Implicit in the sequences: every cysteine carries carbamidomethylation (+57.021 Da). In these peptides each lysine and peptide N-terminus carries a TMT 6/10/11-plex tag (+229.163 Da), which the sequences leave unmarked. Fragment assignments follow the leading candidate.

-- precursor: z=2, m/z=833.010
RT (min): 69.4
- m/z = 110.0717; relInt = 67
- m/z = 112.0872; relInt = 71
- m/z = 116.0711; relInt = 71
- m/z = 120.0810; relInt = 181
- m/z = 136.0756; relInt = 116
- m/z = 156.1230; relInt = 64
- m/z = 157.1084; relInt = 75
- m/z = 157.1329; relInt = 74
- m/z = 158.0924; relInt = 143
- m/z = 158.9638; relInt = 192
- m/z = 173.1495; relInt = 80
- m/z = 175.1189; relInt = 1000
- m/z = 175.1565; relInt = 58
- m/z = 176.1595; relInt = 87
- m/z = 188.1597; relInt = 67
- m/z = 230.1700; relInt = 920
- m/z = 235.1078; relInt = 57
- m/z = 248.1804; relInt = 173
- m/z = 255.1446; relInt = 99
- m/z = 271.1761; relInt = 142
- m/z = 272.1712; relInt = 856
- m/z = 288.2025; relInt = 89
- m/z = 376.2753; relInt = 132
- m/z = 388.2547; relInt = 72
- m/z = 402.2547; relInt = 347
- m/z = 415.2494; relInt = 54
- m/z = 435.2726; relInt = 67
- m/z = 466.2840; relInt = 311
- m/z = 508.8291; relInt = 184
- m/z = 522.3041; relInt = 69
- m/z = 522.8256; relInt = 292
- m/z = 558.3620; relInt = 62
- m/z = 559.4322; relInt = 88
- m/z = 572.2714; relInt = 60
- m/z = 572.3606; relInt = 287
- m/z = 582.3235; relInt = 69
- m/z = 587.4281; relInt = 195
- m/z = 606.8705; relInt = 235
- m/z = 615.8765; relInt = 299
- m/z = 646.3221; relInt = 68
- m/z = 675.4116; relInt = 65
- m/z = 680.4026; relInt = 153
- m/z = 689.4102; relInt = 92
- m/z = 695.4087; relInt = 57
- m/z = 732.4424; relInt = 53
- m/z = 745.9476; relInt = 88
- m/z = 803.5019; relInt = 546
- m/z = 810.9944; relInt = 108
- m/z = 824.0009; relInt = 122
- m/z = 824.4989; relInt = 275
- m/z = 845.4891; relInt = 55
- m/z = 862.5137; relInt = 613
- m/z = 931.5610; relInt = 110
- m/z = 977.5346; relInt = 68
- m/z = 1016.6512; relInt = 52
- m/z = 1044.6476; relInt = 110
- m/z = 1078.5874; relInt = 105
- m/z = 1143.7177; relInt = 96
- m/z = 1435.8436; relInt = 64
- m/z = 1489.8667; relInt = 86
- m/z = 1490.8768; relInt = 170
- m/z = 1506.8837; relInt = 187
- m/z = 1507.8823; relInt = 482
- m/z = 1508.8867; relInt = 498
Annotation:
y1 175.1189
y2 288.2025
y3 435.2726
y4 522.3041
y7 862.5137
y8 977.5346
y9 1078.5874
b1 587.4281
b3 803.5019
b4 931.5610
b5 1044.6476
b5++ 522.8256
b6 1143.7177
b6++ 572.3606
b7++ 615.8765
b8++ 689.4102
b9++ 745.9476
y1-H2O 157.1084
y1-NH3 158.0924
y2-NH3 271.1761
y7-NH3 845.4891
b7-H2O++ 606.8705
b8-H2O++ 680.4026
a1 559.4322
a5 1016.6512
parent-H2O++ 824.0009
parent-NH3++ 824.4989
int. SF 235.1078
imm R-NH3 112.0872
imm F 120.0810
tag ion 230.1700
Plausible peptides:
* KTDQLVSFLR	confident, 99%
Modifications: only the fixed ones
Calculated monoisotopic mass: 1664.0027 Da
Explained intensity: 57%
Bond coverage: 9 of 9
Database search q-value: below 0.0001
Protein's organism: Mus musculus
Stretches of unproven order: none

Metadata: Taxon: Mus musculus. Sample conditions: material: CD4+ T cell blasts; extract: streptavidin affinity purification; mixed: p110δ-AviTag vs control pull-down, unstimulated vs TCR-stimulated. Enzyme used for proteolysis: trypsin. MS2 spectra: HCD, acquired on Q Exactive Plus.